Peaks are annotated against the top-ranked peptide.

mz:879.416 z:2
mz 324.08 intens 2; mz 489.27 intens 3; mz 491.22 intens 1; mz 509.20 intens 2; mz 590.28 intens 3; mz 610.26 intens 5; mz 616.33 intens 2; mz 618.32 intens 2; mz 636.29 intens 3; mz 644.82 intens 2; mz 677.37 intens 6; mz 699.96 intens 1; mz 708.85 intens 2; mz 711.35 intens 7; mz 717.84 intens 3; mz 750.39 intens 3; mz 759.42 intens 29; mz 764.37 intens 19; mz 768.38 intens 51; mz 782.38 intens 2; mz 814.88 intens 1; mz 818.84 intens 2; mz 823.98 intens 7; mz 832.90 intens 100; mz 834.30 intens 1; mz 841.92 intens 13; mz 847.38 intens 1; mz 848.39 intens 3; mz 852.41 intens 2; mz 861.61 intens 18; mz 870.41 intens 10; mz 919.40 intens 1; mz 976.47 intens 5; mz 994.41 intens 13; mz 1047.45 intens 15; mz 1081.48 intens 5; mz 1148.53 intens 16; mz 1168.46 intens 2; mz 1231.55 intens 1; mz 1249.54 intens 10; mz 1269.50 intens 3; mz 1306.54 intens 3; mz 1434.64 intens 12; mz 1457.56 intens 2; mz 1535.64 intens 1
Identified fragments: y3 +TFG = 324.08, y5 +GQ = 509.20, y6 +T = 610.26, y7 +T = 711.35, y10 +PDA = 994.41, y11 +S = 1081.48, y12 +S = 1168.46, y13 +T = 1269.50, b3 +(+229.16)-AGM = 489.27, b4 +T = 590.28, b5 +S = 677.37, b6 +S = 764.37, b7 +P = 861.61, b9 +DA = 1047.45, b10 +T = 1148.53, b11 +T = 1249.54, b12 +G = 1306.54, b13 +Q = 1434.64, b14 +T = 1535.64, y5-H2O = 491.22, b11-H2O = 1231.55, prec-H2O++ = 870.41
Possible peptides:
* (+229.16)-AGMTSSPDATTGQTFG (prob. 99%)
Modifications: a TMT 6/10/11-plex tag on the N-terminus | Chemical formula: C70[13C]4H117N18[15N]O28S | Theoretical neutral mass: 1756.8141 Da | Backbone bonds with an ion: 11 of 15 | From protein: Zinc finger protein 148 (ZNF148, Q9UQR1) | Protein's organism: Homo sapiens | Precursor neutral mass: 1756.817 Da | Residues whose order the peaks leave open: A1-M3, D8-A9, F15-G16

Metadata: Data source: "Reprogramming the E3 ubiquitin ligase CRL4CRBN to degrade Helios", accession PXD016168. Taxon: Homo sapiens. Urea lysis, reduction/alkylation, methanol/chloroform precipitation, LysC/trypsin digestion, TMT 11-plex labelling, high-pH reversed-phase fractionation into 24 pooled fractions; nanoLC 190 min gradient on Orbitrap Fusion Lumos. Conditions of this sample: run type: fraction series; strain: Jurkat; material: cells; health: T-cell acute lymphoblastic leukemia cell line; time: 4 hours; tmt channels: vehicle (DMSO) x3, ALV1 1 µM, ALV2 1 µM; fraction: 5. Cleaved with trypsin. MS instrument: Orbitrap Fusion Lumos | fragmentation: CID. Fragment masses are of low resolution, good to about 0.5 m/z.